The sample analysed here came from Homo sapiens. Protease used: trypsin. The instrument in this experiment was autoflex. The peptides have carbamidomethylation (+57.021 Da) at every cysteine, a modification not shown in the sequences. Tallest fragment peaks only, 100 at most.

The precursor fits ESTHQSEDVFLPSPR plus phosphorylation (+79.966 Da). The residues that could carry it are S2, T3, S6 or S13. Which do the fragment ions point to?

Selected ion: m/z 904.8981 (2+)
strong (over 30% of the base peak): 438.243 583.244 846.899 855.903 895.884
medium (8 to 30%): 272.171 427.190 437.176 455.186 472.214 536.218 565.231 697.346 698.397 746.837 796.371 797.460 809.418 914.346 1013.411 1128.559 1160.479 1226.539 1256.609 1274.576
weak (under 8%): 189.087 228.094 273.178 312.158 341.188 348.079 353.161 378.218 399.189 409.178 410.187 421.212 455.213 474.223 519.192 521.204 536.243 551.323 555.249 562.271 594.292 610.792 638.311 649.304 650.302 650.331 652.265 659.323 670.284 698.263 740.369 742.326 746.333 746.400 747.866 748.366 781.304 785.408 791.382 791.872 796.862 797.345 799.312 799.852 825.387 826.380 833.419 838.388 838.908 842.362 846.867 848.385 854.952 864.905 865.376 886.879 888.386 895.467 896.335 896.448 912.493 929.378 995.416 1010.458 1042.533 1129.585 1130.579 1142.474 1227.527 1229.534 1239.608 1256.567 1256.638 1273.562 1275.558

Modification site S13, peptide ESTHQSEDVFLPS(+79.97)PR. Supporting ion data: y4 at 536.218, b8 at 914.346 and b9 at 1013.411. Fit: S13, not S6. On the basis of b4 at 455.186, y4 at 536.218 and b5 at 583.244, the site that fits is S13, not T3. For b4 at 455.186, y4 at 536.218 and b5 at 583.244, S13 gives a match and placement on S2 gives none.

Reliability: 0.99
Matched peaks: 272.171 y2; 536.218 y4; 649.304 y5; 796.371 y6; 1010.458 y8; 1226.539 y10; 746.333 y12^2; 796.862 y13^2; 455.186 b4; 583.244 b5; 799.312 b7; 914.346 b8; 1013.411 b9; 1160.479 b10; 1273.562 b11; 341.188 y3-H3PO4; 438.243 y4-H3PO4; 519.192 y4-NH3; 551.323 y5-H3PO4; 698.397 y6-H3PO4; 797.460 y7-H3PO4; 912.493 y8-H3PO4; 1128.559 y10-H3PO4; 1256.609 y11-H3PO4; 697.346 y12-H3PO4^2; 747.866 y13-H3PO4^2; 791.382 y14-H3PO4^2; 437.176 b4-H2O; 565.231 b5-H2O; 652.265 b6-H2O; 781.304 b7-H2O; 896.335 b8-H2O; 1142.474 b10-H2O; 189.087 a2; 427.190 a4; 555.249 a5; 855.903 precursor-H3PO4^2; 895.884 precursor-H2O^2; 748.366 y13-H3PO4^2 iso1; 1274.576 b11 iso1